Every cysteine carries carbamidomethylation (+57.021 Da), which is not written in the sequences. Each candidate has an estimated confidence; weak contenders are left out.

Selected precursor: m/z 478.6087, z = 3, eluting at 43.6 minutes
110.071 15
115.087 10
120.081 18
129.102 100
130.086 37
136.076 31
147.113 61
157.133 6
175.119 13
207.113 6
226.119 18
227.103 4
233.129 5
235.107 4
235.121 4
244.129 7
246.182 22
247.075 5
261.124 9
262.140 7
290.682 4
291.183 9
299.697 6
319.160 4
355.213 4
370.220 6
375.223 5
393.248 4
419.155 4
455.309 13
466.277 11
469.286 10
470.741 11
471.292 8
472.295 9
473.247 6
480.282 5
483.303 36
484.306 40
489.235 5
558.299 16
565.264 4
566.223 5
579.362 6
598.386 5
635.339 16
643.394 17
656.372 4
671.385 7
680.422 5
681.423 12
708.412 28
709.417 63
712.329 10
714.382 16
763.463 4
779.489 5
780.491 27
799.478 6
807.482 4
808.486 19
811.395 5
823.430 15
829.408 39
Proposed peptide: SRVTNIKPYIDK [99%]
Mods: none
Calculated mass: 1432.8038 Da
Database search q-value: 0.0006
Observed mass: 1432.804 Da
Fragment matches:
147.113	y1
262.140	y2
375.223	y3
635.339	y5
558.299	b5
671.385	b6
799.478	b7
129.102	y1-H2O
130.086	y1-NH3
244.129	y2-H2O
489.235	internal-PYID
136.076	immonium Y

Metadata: Proteolytic enzyme: trypsin. Run on Orbitrap Exploris 480, fragmented with HCD.